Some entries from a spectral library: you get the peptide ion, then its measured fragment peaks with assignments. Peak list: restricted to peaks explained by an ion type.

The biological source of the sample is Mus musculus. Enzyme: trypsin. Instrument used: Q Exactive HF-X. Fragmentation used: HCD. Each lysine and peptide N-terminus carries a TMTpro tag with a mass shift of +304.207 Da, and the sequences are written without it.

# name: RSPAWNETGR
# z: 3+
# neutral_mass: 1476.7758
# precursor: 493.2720
        mz      Abund Annotation
   112.088         42 R-NH3 immonium
   158.093         42     y1-NH3
   159.093         66 W immonium
   175.120        100         y1
   215.115         15     y2-NH3
   231.166         27       b1++
   305.217         36 intact tag
   333.190         38         y3
   462.233         15         y4
   487.598         14 prec-NH3+++
   508.789         29       b6++
   573.309         16       b7++
   576.276         34         y5
   699.421         30     b4-NH3
   762.356         43         y6
   833.395         18         y7
   930.445         57         y8
  1017.482         40         y9
END
Chance of being right: 0.99

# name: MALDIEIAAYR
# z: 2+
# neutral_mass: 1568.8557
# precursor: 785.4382
        mz      Abund Annotation
   136.076          8 Y immonium
   175.119         40         y1
   300.156          7   int(ALD)
   305.215         17 intact tag
   321.156         10     y2-NH3
   385.211          8  int(EIAA)
   408.264          7         a1
   409.221          9         y3
   436.256         20         b1
   480.258         11         y4
   507.295         12         b2
   593.342         26         y5
   722.384         11         y6
   735.403         34         b4
   835.469        100         y7
   977.532         34         b6
  1063.580         11         y9
  1134.615         23        y10
END
Chance of being right: 0.99

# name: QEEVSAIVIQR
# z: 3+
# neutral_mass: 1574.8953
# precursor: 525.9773
        mz      Abund Annotation
   158.094         10     y1-NH3
   175.121         58         y1
   213.162          9    int(IV)
   241.085          7 int(EE-H2O)
   259.095         15    int(EE)
   272.164         15   int(SAI)
   286.154         20     y2-NH3
   303.181          7         y2
   305.218         24 intact tag
   371.234         13  int(VSAI)
   416.265         37         y3
   433.277         51         b1
   515.336         71         y4
   534.326         11         a2
   562.322         65         b2
   628.420         43         y5
   663.369         22         a3
   691.365        100         b3
   699.457         25         y6
   786.491         56         y7
   790.432          8         b4
   859.452         19     b5-H2O
   885.558         15         y8
END
Chance of being right: 0.98